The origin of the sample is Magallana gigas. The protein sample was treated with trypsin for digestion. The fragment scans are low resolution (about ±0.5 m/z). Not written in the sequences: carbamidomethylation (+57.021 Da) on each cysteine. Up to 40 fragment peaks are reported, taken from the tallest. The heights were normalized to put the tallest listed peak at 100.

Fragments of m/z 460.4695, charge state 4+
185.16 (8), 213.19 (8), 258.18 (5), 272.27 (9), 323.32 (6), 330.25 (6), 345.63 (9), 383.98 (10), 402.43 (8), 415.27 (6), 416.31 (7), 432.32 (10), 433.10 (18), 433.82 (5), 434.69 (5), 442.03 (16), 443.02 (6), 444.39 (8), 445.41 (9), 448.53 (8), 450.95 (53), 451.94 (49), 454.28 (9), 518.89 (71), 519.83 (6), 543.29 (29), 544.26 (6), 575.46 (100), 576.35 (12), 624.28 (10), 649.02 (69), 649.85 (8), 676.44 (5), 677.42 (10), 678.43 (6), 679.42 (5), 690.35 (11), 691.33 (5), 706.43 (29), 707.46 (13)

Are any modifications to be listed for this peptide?
Yes, this peptide has oxidation on M7.

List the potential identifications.
REEQFLM[+15.9949]DDSKPAEK [98%]

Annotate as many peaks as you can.
b4++ at 272.27, b5++ at 345.63, y10+++ at 383.98, b6++ at 402.43, b3 at 415.27, y11+++ at 433.10, y4 at 444.39, y8++ at 445.41, y9++ or y13+++ at 518.89, b4 at 543.29, b4 M+1 at 544.26, y10++ at 575.46, y11++ at 649.02, b5 at 690.35, b5 M+1 at 691.33

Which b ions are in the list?
b3, b4, b5 and b6.

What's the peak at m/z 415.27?
m/z 415.27 corresponds to b3, i.e. the first 3 residues (REE), charge 1+.